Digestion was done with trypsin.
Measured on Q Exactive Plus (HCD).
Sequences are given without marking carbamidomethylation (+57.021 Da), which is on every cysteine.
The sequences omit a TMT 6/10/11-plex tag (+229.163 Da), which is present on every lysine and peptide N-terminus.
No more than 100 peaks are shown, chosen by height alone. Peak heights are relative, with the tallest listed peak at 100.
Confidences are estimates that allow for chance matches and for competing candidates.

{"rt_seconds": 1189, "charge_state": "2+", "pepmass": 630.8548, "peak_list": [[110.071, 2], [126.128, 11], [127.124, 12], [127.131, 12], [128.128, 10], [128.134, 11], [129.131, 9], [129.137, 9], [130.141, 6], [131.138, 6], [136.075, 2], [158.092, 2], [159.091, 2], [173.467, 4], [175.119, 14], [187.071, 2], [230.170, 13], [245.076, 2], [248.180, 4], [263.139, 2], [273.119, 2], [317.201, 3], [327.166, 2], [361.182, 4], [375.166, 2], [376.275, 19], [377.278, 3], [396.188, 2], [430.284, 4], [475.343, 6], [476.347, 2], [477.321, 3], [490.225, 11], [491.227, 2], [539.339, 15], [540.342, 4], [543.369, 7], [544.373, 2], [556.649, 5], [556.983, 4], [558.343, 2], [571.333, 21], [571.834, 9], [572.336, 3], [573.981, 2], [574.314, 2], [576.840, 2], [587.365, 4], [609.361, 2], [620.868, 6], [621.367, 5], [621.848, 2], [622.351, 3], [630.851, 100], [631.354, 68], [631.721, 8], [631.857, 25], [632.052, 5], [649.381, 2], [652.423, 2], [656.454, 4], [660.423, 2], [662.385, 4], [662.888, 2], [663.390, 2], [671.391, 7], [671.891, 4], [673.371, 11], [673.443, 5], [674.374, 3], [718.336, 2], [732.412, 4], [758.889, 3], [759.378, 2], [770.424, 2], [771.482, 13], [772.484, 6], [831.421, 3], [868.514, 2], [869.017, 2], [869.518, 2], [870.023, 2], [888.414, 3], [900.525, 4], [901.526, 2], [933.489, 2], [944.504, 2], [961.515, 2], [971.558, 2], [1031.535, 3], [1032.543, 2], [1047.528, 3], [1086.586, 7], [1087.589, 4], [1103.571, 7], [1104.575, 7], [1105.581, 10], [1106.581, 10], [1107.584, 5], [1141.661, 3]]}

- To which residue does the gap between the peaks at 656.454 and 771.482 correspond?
  Taking the difference yields 115.028, in agreement with aspartate (D), residue mass 115.027.

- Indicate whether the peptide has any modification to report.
  No, none.

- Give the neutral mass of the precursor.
  1259.695 Da, from (m/z − 1.00728) × 2.

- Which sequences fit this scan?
  1. SLIIDEADR	99%

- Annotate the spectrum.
  126.128  reporter
127.124  reporter
127.131  reporter
128.128  reporter
128.134  reporter
129.131  reporter
129.137  reporter
130.141  reporter
131.138  reporter
158.092  y1-NH3+
175.119  y1+
230.170  whole tag
273.119  y2-NH3+
317.201  b1+
361.182  y3+
430.284  b2+
490.225  y4+
491.227  y4+ M+1
543.369  b3+
544.373  b3+ M+1
621.848  precursor-H2O++
622.351  precursor-H2O++ M+1
630.851  precursor++
631.354  precursor++ M+1
631.857  precursor++ M+2
656.454  b4+
718.336  y6+
771.482  b5+
772.484  b5+ M+1
831.421  y7+
900.525  b6+
901.526  b6+ M+1
944.504  y8+
971.558  b7+
1086.586  b8+
1087.589  b8+ M+1

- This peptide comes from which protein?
  ATP-dependent RNA helicase (CTHT_0000650, G0RYU9, Chaetomium thermophilum), residues 260 to 268.

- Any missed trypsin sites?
  None present.